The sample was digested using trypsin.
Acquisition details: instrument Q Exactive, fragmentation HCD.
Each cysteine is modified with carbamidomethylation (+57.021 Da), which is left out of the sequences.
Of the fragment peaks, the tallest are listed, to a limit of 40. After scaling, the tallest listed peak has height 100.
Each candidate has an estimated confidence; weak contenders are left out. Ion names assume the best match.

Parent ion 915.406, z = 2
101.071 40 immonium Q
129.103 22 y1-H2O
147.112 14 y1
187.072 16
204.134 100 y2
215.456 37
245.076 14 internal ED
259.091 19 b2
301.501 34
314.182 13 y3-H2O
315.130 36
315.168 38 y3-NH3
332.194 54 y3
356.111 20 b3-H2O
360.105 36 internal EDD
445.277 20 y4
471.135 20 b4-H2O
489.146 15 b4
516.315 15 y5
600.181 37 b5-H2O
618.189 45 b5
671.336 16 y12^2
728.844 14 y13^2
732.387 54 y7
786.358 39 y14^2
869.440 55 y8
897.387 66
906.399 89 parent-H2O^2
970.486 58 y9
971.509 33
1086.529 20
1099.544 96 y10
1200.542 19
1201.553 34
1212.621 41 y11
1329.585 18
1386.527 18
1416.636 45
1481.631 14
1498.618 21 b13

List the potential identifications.
EEDDEIETHSEALQGK (secure, 99%)

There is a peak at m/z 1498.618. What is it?
The peak at m/z 1498.618 is b13: the first 13 residues (EEDDEIETHSEAL), charge 1+.

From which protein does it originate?
RalBP1-associated Eps domain-containing protein 1 (RCJMB04_13f17, Q5ZK42, Gallus gallus), residues 618 to 633 (shared; other genes: 1).

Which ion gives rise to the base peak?
m/z 204.134 is due to y2, that is, the last 2 residues (GK), charge 1+.